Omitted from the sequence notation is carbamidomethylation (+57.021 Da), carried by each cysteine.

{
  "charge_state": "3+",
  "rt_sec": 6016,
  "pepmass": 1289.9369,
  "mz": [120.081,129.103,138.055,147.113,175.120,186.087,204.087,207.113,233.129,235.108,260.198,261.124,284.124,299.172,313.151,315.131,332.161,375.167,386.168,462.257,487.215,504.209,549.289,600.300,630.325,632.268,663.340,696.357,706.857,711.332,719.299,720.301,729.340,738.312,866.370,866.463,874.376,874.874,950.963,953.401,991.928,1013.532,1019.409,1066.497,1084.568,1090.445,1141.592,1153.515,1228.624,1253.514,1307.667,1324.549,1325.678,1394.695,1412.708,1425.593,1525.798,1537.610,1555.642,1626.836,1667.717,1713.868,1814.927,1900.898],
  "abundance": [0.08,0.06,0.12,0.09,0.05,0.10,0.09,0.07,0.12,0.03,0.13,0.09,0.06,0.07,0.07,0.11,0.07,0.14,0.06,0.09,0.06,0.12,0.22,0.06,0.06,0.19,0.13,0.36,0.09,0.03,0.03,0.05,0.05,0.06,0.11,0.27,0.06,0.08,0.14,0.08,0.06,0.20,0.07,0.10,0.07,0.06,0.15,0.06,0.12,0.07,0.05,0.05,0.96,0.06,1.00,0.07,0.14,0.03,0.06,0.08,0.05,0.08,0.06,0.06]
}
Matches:
  SFPYNEQSGGGEATELGQEATSTISPSGAFGLFSSDLK via the M+1 peak (prob. 0.90)
Mods: none
Formula: C168H252N42O63
Intensity explained: 82%
Protein match: AP-3 complex subunit beta-1 (AP3B1, O00203)
Precursor neutral mass: 3866.789 Da (M+1 peak)
Assigned peaks:
imm. F 120.081
y1-18 129.103
y1 147.113
internal-GQ 186.087
a2 207.113
internal-PY-28 233.129
b2 235.108
y2 260.198
internal-PY 261.124
internal-LGQ 299.172
internal-PSGA 313.151
internal-GQE 315.131
b3 332.161
internal-PYN 375.167
internal-GQEA 386.168
y4 462.257
internal-PYNE 504.209
y5 549.289
internal-PYNEQ 632.268
y13(2+) 663.340
y6 696.357
y14(2+) 706.857
internal-PYNEQS 719.299
b6-18 720.301
b6 738.312
b7 866.370
y8 866.463
b8 953.401
y9 1013.532
y10 1084.568
y11 1141.592
y12 1228.624
b12 1253.514
b13 1324.549
y13 1325.678
y14-18 1394.695
y14 1412.708
b14 1425.593
y15 1525.798
b15-17 1537.610
y16 1626.836
b16 1667.717
y17 1713.868
y18 1814.927

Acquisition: The sample originates from Homo sapiens. The data were collected using HCD fragmentation.